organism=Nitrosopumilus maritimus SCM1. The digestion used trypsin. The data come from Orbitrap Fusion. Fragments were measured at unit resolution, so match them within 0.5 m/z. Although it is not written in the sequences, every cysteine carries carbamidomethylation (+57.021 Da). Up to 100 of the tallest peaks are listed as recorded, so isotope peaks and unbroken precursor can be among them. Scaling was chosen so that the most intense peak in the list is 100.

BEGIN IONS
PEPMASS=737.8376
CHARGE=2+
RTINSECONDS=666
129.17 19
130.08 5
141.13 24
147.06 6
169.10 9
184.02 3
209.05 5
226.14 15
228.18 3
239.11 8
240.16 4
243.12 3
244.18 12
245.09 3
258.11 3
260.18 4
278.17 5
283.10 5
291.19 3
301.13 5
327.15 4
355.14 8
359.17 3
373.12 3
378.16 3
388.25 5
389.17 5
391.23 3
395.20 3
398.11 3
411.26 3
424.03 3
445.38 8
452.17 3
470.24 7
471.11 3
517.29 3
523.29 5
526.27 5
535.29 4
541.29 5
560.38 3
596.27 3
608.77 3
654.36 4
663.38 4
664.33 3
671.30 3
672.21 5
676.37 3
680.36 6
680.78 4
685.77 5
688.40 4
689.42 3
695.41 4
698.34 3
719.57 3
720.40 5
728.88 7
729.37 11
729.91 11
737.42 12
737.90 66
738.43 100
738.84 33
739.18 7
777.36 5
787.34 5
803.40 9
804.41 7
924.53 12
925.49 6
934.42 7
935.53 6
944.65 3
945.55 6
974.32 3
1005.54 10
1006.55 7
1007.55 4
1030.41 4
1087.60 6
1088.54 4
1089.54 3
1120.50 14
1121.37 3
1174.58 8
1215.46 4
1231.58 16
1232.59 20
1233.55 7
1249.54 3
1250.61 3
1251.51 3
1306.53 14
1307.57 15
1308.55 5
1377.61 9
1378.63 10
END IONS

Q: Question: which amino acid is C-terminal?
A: The residue is lysine (K).

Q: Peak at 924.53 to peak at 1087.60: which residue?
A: They sit 163.07 apart, and that matches tyrosine (Y) (residue mass 163.06).

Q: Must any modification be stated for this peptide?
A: Nope.

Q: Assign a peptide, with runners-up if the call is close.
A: DKGSYFNQEQMK
Conf.: almost certain, 99%
Other contenders: none in contention

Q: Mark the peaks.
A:
ion	m/z
y1-18	129.17
y1	147.06
b2-18	226.14
b2	244.18
y2-18	260.18
y2	278.17
b3-18	283.10
b3	301.13
b4	388.25
y4-18	517.29
a5	523.29
y4	535.29
y5	663.38
b6	698.34
precursor-18^2	728.88
y6	777.36
y7	924.53
y7 M+1	925.49
y8	1087.60
y8 M+1	1088.54
y9	1174.58
y10	1231.58

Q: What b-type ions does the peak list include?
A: b2, b3, b4 and b6.

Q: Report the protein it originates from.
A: Inositol-phosphate phosphatase (Nmar_0268, A9A336), residues 134 to 145.

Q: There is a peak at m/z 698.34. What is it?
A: The ion b6 accounts for m/z 698.34: the first 6 residues (DKGSYF), charge 1+.

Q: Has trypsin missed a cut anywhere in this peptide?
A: The enzyme failed to cut after K2, giving a count of 1.